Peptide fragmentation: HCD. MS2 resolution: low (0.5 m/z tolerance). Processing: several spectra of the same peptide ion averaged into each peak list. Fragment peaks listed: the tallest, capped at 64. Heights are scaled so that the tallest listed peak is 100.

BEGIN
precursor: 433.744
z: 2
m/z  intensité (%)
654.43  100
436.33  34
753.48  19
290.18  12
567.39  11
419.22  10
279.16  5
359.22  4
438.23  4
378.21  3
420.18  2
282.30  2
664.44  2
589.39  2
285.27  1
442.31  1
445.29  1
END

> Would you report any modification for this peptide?
None to report.

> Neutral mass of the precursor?
The value is 865.473 Da, the product of (m/z − 1.00728) and 2.

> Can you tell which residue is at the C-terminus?
Residue: lysine (K).

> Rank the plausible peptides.
LVSMFAAK [high]

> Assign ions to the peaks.
| m/z | ion |
|---|---|
| 436.33 | y4 |
| 567.39 | y5 |
| 654.43 | y6 |
| 753.48 | y7 |
| 419.22 | y4-NH3 |
| 282.30 | b3-H2O |
| 420.18 | y4-NH3 13C |

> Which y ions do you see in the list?
y4, y5, y6 and y7.

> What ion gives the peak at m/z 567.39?
The m/z 567.39 peak is y5, meaning the last 5 residues (MFAAK), charge 1+.